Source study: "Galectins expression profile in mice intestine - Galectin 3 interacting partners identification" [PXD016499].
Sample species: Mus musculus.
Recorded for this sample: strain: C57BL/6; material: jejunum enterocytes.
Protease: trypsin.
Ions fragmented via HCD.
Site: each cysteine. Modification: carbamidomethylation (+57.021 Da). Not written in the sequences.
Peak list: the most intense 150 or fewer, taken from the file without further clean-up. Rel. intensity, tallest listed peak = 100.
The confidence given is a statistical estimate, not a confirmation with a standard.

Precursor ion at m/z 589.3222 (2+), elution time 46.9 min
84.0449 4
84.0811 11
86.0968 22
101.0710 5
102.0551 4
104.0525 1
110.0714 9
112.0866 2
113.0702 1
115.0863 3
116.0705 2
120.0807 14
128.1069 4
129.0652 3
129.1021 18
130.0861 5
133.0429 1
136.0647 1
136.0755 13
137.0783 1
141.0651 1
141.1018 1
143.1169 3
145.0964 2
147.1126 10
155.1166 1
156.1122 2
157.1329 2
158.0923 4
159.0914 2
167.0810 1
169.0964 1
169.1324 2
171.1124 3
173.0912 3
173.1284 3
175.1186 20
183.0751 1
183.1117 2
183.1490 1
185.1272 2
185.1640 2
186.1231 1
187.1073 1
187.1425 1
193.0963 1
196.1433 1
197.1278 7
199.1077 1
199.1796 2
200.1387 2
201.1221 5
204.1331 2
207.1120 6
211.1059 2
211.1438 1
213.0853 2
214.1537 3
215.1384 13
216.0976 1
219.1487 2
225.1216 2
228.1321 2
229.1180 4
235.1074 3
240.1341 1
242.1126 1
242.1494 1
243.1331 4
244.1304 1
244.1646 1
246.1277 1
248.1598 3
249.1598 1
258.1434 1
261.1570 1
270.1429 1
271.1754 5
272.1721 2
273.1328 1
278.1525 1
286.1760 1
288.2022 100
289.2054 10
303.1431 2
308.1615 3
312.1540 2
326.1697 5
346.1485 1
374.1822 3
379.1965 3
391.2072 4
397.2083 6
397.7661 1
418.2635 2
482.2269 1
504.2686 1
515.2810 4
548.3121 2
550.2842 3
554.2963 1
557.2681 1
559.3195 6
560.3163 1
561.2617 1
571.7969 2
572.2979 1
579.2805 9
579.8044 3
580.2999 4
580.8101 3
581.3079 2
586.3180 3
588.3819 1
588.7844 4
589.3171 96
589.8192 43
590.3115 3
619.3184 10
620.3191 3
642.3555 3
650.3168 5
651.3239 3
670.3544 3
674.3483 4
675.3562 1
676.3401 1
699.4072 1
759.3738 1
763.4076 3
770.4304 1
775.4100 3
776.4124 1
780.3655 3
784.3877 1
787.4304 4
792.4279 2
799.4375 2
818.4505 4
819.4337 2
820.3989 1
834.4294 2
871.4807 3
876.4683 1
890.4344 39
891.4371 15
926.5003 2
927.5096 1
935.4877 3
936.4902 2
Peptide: AYRLDGVDLR
How sure: 99%
Calculated monoisotopic mass: 1176.6251 Da; Share of listed intensity explained: 57%; Backbone bonds with an ion: 8 of 9; Protein: Lactase/phlorizin hydrolase (Lct, F8VPT3); Residues: 1306-1315; Observed mass: 1176.630 Da; Residues whose order the peaks leave open: A1-Y2
Peak assignments: 86.0968 is immonium L/I; 112.0866 is immonium R-NH3; 136.0755 is immonium Y; 137.0783 is immonium Y 13C; 158.0923 is y1-NH3; 175.1186 is y1; 201.1221 is int(LD-CO); 207.1120 is a2; 229.1180 is int(LD); 235.1074 is b2; 271.1754 is y2-NH3; 288.2022 is y2; 289.2054 is y2 13C; 374.1822 is b3-NH3; 391.2072 is b3; 559.3195 is y5; 580.8101 is precursor-NH3^2; 581.3079 is precursor-NH3^2 13C; 589.3171 is precursor^2; 589.8192 is precursor^2 13C; 619.3184 is b5; 620.3191 is b5 13C; 674.3483 is y6; 675.3562 is y6 13C; 676.3401 is b6; 775.4100 is b7; 776.4124 is b7 13C; 787.4304 is y7; 890.4344 is b8; 891.4371 is b8 13C; 926.5003 is y8-NH3; 927.5096 is y8-NH3 13C